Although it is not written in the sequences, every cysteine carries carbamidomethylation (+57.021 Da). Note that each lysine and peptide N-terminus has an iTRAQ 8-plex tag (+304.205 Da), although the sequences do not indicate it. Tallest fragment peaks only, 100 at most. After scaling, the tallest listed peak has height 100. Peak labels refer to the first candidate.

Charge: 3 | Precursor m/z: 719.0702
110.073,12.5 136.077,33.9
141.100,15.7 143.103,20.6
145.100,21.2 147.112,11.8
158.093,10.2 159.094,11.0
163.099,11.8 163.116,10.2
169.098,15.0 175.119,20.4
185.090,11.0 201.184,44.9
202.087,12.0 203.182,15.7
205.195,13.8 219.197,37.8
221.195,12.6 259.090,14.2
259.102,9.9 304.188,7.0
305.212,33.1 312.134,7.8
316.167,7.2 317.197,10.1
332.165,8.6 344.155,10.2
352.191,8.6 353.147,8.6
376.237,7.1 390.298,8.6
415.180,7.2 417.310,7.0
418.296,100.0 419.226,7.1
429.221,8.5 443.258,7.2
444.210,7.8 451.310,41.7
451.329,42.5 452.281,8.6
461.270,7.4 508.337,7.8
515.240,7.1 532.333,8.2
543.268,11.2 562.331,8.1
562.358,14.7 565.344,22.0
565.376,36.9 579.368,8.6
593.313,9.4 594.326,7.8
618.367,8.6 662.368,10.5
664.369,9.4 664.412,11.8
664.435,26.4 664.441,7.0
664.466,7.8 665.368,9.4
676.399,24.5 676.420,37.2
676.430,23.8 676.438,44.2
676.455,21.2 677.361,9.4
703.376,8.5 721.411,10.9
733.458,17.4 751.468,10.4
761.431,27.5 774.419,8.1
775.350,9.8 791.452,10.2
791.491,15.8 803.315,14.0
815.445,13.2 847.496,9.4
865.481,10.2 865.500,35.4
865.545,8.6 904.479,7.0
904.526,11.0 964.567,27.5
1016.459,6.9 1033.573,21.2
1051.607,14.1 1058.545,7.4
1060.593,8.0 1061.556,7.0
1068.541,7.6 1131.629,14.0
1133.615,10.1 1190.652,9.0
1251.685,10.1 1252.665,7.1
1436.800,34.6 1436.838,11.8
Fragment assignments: y1 +K at 451.31, y2 +Q at 579.37, y3 +P at 676.43, y4 +D at 791.45, y5 +I at 904.53, y6 +E at 1033.57, b1 +I at 418.30, b2 +F at 565.38, b3 +V at 664.44, b4 +S at 751.47, b5 +N at 865.50, b6 +V at 964.57, b7 +S at 1051.61, b9 +AE at 1251.69, y2-NH3 at 562.36, y4-NH3 at 774.42, b4-H2O at 733.46, b5-H2O at 847.50, a1 at 390.30, cleaved tag at 305.21
Interpretation: IFVSNVSAEIDPQK, probability 99%
Formula: C83[13C]14H159N23[15N]2O29
Mass error: -12.0 ppm
Intensity explained: 30%
Bond coverage: 13 of 13
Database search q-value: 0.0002
Protein match: RRM domain-containing protein (Ahy_A07g031546, A0A445C4D6)
Location: 277-290
Precursor neutral mass: 2154.189 Da
Order not shown by the fragments: none

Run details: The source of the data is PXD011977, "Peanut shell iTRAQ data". The analysed material came from Arachis hypogaea. Recorded for this sample: run type: fraction series; material: shell; extract: high-pH reversed-phase peptide fraction; itraq channels: mixed treatment conditions. Enzyme used for proteolysis: trypsin. The instrument was TripleTOF 5600.